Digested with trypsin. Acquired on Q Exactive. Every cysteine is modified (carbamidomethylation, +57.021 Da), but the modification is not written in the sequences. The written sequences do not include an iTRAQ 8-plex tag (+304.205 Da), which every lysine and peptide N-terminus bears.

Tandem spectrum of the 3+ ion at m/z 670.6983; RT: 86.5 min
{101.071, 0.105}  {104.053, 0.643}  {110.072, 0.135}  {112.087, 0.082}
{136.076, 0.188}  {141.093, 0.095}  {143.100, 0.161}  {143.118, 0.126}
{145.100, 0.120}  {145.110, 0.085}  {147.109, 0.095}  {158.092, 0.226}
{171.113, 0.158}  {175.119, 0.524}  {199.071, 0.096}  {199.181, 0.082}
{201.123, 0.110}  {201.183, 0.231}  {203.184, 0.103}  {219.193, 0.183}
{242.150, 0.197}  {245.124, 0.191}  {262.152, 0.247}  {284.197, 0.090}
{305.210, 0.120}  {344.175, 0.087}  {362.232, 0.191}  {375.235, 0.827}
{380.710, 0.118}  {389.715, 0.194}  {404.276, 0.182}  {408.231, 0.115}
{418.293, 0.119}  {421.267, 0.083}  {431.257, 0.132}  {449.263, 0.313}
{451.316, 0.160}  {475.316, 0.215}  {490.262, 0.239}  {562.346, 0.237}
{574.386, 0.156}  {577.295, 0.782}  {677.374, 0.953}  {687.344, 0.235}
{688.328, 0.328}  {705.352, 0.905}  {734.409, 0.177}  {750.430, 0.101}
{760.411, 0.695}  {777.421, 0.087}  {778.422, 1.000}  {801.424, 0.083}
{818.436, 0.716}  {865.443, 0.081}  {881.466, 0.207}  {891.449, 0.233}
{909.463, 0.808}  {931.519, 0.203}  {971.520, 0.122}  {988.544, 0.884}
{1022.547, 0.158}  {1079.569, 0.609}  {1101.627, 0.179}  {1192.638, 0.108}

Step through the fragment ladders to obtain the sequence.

The 3+ precursor at m/z 670.6983 corresponds to a neutral mass of 2009.073 Da.

The y ions, taken from the C-terminus, build up from water plus a proton (19.018):
y1 175.119: +156.101 = R
y2 262.152: +87.033 = S
y3 375.235: +113.083 = L/I
y4 490.262: +115.027 = D
y5 577.295: +87.033 = S
y6 705.352: +128.057 = Q
y7 818.436: +113.084 = L/I
y8 931.519: +113.083 = L/I
y9 988.544: +57.025 = G
y10 1101.627: +113.083 = L/I
Delta (MH+ - last y): 908.45 = unidentified residues

b series from the N-terminal end, starting value H+ (1.007):
b1 362.232: +361.225 = G with the terminal +304.21
b2 449.263: +87.031 = S
b3 562.346: +113.083 = L/I
b4 677.374: +115.028 = D
b5 778.422: +101.048 = T
b6 909.463: +131.041 = M
b7 1022.547: +113.084 = L/I
b8 1079.569: +57.022 = G
b9 1192.638: +113.069 = L/I

Matched peptide: GSLDTMLGLLQSDLSR. Calculated mass: 2009.077 Da. Note that the steps do not separate L from I.

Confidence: near certain
Assignments: 175.12 y1, 262.15 y2, 375.24 y3, 490.26 y4, 577.30 y5, 705.35 y6, 818.44 y7, 931.52 y8, 988.54 y9, 1101.63 y10, 362.23 b1, 449.26 b2, 562.35 b3, 677.37 b4, 778.42 b5, 909.46 b6, 1022.55 b7, 1079.57 b8, 1192.64 b9, 158.09 y1-NH3, 245.12 y2-NH3, 687.34 y6-H2O, 688.33 y6-NH3, 344.18 y6-H2O++, 971.52 y9-NH3, 431.26 b2-H2O, 760.41 b5-H2O, 891.45 b6-H2O, 421.27 a2, 750.43 a5, 881.47 a6, 143.12 internal LG-CO, 171.11 internal LG, 201.12 internal SL, 242.15 internal LQ, 284.20 internal LGL, 101.07 imm Q, 104.05 imm M, 112.09 imm R-NH3, 305.21 intact tag